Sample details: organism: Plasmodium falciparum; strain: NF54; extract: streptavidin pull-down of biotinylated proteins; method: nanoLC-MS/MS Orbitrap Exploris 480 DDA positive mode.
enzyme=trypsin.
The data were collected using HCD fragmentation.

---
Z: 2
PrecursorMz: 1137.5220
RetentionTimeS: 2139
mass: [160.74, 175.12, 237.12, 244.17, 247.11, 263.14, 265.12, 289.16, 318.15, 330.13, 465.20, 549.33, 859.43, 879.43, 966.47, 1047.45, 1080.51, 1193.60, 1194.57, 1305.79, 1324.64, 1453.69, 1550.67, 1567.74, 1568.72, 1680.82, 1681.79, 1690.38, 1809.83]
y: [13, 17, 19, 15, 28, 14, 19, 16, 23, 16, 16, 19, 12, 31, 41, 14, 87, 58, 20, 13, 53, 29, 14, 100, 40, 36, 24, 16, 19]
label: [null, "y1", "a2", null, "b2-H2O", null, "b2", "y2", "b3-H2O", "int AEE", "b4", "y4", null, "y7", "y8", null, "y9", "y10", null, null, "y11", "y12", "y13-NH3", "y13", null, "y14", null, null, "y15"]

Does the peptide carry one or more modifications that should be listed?
None to report.

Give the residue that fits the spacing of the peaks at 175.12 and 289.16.
The interval measures 114.04 and matches asparagine (N), residue mass 114.04.

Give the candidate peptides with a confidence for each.
  YTAEEINEMINSSNEFINR [near certain]

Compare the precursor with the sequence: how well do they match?
Expected m/z 1137.5208; deviation +1.1 ppm.

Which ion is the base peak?
The peak at m/z 1567.74 is y13: the last 13 residues (NEMINSSNEFINR), charge 1+.

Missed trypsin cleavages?
Zero missed sites.

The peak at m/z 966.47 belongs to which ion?
m/z 966.47 is y8: the last 8 residues (SSNEFINR), charge 1+.